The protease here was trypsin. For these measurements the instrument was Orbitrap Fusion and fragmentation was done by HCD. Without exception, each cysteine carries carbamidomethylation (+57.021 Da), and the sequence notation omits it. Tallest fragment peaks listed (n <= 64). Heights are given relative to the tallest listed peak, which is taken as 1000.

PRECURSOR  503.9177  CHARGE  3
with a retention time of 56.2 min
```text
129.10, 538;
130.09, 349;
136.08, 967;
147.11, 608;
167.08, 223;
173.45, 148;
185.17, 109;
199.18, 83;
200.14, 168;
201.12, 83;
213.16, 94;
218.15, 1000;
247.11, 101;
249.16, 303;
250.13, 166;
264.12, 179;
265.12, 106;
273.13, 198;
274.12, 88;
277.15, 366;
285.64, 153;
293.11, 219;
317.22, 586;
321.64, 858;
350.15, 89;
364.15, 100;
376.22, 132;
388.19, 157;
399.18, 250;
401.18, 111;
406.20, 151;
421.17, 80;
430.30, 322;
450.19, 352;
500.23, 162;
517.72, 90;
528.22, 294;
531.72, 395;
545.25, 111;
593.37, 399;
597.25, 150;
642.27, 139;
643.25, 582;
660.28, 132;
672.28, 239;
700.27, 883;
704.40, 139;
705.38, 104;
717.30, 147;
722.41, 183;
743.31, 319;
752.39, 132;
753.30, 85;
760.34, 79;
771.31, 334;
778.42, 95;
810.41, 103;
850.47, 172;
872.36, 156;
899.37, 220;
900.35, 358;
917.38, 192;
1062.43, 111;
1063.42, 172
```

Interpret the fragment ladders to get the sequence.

A precursor at m/z 503.9177 with charge 3+ means a neutral mass of 1508.731 Da.

y ladder (C-terminus first), start = water + proton (19.018):
y1 147.11: +128.09 = K
y2 218.15: +71.04 = A
y3 317.22: +99.07 = V
y4 430.30: +113.08 = L/I
y5 593.37: +163.07 = Y
y6 722.41: +129.04 = E
y? 850.47: +128.06 = a gap that may be Q, or A + G (this step gives no order)
Subtract the last y ion from the whole peptide (MH+): 659.27 = a gap, left open

b ions, from the N-terminus, starting at a proton (1.007):
b? 545.25: +544.24 = a gap, left open
b? 660.28: +115.03 = possibly D
b? 717.30: +57.02 = G
b? 917.38: +200.08 = a gap that may be A + E (this step gives no order)

The complement of y 722.41 lies 71.04 from b 717.30: A

These singly charged ions give only part of the sequence: [gap 544.24][gap 115.03]GAEYLVAK. Mass does not tell L from I, so L stands for either.

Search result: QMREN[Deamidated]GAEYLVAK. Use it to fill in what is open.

544.24 Da is QMRE, whose residues add up to 544.243.
115.03 Da is N[Deamidated], whose residues add up to 115.027.
The peptide's calculated mass is 1508.729 Da.

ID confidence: 0.99
Peak identities:
  129.10 y1-H2O
  130.09 y1-NH3
  136.08 imm(Y)
  147.11 y1
  185.17 int. LV-CO
  200.14 y2-H2O
  201.12 y2-NH3
  213.16 int. LV
  218.15 y2
  249.16 int. YL-CO
  264.12 b4-H2O²⁺
  265.12 int. EY-CO
  273.13 b4²⁺
  277.15 int. YL
  293.11 int. EY
  317.22 y3
  321.64 b5-H2O²⁺
  350.15 b6-H2O²⁺
  364.15 int. AEY
  376.22 int. YLV
  388.19 int. EYL-H2O
  399.18 b3-NH3
  401.18 int. REN[Deamidated]
  406.20 int. EYL
  421.17 int. GAEY
  430.30 y4
  450.19 b8-H2O²⁺
  528.22 b4-NH3
  531.72 b9-H2O²⁺
  545.25 b4
  593.37 y5
  642.27 b5-H2O
  643.25 b5-NH3
  660.28 b5
  700.27 b6-NH3
  704.40 y6-H2O
  705.38 y6-NH3
  717.30 b6
  722.41 y6
  771.31 b7-NH3
  850.47 y8
  899.37 b8-H2O
  900.35 b8-NH3
  917.38 b8
  1062.43 b9-H2O
  1063.42 b9-NH3